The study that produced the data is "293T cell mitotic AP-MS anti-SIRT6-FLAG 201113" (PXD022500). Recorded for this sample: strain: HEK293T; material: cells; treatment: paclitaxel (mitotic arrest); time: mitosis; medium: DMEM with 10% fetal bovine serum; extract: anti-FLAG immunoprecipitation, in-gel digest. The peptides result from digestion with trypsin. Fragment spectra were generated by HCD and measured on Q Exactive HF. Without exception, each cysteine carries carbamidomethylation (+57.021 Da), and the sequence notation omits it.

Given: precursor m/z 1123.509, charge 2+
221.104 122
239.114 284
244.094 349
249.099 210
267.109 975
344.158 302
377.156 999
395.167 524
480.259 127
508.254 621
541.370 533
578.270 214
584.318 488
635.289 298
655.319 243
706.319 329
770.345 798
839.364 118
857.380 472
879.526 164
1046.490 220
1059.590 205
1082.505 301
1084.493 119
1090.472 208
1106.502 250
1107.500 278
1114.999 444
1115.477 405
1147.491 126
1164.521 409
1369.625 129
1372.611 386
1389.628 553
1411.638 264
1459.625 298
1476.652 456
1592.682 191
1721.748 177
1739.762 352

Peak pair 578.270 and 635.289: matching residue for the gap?
A residue mass of 57.021, that of glycine (G), matches the observed gap of 57.019.

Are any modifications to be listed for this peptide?
No modifications to list.

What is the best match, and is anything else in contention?
HEQIFDSPQGPNFNGPHGPGN, probability 99%

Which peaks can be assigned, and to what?
y4 (344.158), y6 (578.270), y7 (635.289), y11 (1107.500), y12 (1164.521), y14 (1389.628), y15 (1476.652), b2 (267.109), b3 (395.167), b4 (508.254), b5 (655.319), b6 (770.345), b7 (857.380), b9 (1082.505), y11-NH3 (1090.472), y12-NH3 (1147.491), y14-NH3 (1372.611), y15-NH3 (1459.625), y17-NH3 (1721.748), b2-H2O (249.099), b3-H2O (377.156), b7-H2O (839.364), a2 (239.114), a4 (480.259), precursor-NH3 2+ (1114.999)

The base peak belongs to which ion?
At m/z 377.156 the ion is b3-H2O, which denotes the first 3 residues (HEQ), charge 1+ after loss of water.

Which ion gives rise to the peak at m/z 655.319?
The annotation at m/z 655.319 is b5, which stands for the first 5 residues (HEQIF), charge 1+.